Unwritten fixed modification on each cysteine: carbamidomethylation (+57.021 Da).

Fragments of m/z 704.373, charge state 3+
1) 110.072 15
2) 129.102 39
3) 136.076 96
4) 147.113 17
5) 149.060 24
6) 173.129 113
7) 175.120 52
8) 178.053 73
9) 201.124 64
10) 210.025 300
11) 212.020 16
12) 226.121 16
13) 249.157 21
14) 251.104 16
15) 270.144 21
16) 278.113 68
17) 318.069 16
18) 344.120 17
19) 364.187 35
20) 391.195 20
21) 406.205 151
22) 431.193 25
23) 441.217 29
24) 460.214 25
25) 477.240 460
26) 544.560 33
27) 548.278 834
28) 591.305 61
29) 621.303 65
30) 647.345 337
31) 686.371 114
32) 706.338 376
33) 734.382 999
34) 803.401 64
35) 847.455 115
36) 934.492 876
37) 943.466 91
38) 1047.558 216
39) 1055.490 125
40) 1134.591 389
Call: SLYNLGSNKSISISVAAGSSR (confidence 0.99)
Modified residues: none
Molecular formula: C89H151N27O32
Precursor neutral mass: 2110.097 Da
Stretches of unproven order: S1-L2, N4-L5, G6-K9, G18-S20
Matched peaks:
| m/z | ion |
|---|---|
| 136.076 | immonium Y |
| 173.129 | a2 |
| 175.120 | y1 |
| 201.124 | b2 |
| 278.113 | int YN |
| 364.187 | b3 |
| 391.195 | int LYN |
| 406.205 | y4 |
| 460.214 | b4-18 |
| 477.240 | y5 |
| 548.278 | y6 |
| 591.305 | b5 |
| 647.345 | y7 |
| 734.382 | y8 |
| 847.455 | y9 |
| 934.492 | y10 |
| 1047.558 | y11 |
| 1134.591 | y12 |

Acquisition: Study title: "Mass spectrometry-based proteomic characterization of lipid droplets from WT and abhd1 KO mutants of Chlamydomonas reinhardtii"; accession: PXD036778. The biological source of the sample is Chlamydomonas reinhardtii. Experimental condition: material: isolated lipid droplets; treatment: nitrogen starvation; genotype: abhd1-1 knockout. Digested with trypsin. The measurements were made on Q Exactive HF.